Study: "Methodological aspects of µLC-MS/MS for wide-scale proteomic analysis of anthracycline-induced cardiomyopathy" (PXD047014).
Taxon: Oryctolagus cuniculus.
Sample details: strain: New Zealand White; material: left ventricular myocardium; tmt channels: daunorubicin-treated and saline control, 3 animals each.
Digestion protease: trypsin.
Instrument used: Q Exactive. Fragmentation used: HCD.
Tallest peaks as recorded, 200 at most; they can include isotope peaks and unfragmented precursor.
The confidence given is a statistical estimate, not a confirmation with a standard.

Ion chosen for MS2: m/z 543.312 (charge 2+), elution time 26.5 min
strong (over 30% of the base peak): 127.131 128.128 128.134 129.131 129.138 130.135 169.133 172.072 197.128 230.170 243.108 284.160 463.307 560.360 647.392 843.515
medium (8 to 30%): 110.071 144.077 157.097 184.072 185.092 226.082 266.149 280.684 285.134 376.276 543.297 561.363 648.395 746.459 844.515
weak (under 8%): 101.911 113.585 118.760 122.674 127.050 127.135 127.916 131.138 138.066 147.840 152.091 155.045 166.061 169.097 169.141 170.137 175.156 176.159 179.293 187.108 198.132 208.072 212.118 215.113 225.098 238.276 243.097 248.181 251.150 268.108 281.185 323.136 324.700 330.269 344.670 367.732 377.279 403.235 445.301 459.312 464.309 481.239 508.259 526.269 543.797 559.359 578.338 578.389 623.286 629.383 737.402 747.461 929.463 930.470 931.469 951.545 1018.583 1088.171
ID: NGAPVSPSK(+229.16)
Assignment confidence: firm
Runners-up: none
Modifications: a TMT 6/10/11-plex tag on K9 | Formula: C44[13C]4H81N12[15N]O15 | Monoisotopic mass: 1084.6080 Da | Bonds covered: 7 of 8 | Species: Oryctolagus cuniculus | Order not fixed by the main ion series: N1-G2
Fragment annotation: 127.131 [reporter ion], 127.135 [reporter ion], 128.128 [reporter ion], 128.134 [reporter ion], 129.131 [reporter ion], 129.138 [reporter ion], 130.135 [reporter ion], 131.138 [reporter ion], 144.077 [a2], 155.045 [b2-NH3], 157.097 [int(SP-CO)], 169.097 [int(AP)], 169.133 [int(PV-CO)], 170.137 [int(PV-CO) M+1], 172.072 [b2], 185.092 [int(SP)], 187.108 [int(VS)], 197.128 [int(PV)], 198.132 [int(PV) M+1], 215.113 [a3], 225.098 [b3-H2O], 226.082 [b3-NH3], 230.170 [whole tag], 243.108 [b3], 266.149 [int(PVS-H2O)], 284.160 [int(PVS)], 323.136 [b4-NH3], 376.276 [y1], 377.279 [y1 M+1], 445.301 [y2-H2O], 463.307 [y2], 464.309 [y2 M+1], 560.360 [y3], 561.363 [y3 M+1], 629.383 [y4-H2O], 647.392 [y4], 648.395 [y4 M+1], 746.459 [y5], 747.461 [y5 M+1], 843.515 [y6], 844.515 [y6 M+1]